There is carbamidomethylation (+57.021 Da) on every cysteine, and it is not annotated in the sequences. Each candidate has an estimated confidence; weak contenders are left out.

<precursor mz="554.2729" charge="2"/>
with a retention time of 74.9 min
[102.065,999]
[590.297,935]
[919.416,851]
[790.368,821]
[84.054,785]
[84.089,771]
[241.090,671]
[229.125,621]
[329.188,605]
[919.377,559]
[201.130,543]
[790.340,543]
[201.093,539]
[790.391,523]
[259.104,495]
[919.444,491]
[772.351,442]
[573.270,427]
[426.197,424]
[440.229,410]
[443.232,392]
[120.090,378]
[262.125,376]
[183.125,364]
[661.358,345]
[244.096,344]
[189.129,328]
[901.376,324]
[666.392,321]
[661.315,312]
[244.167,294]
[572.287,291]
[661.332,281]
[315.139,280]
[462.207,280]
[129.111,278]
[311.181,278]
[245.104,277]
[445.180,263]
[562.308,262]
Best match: KAENFAEEVA - confident
Mods: none | Mass error: +6.2 ppm | Explained intensity: 29% | Protein: Elongation factor Ts (tsf, P55975) | Location: 342-351 | Taxon: Helicobacter pylori | Observed mass: 1106.531 Da | Specificity: one end was not made by the enzyme
Marked peaks:
b3: 329.188
b4-NH3: 426.197
b4: 443.232
b5-H2O: 572.287
b5-NH3: 573.270
b5: 590.297
b6: 661.332
b7-H2O: 772.351
b7: 790.368
b8: 919.416

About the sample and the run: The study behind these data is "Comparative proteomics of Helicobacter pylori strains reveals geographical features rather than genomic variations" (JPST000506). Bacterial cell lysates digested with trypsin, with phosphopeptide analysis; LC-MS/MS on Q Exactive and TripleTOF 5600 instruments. The sample: organism: Helicobacter pylori. Digest: trypsin.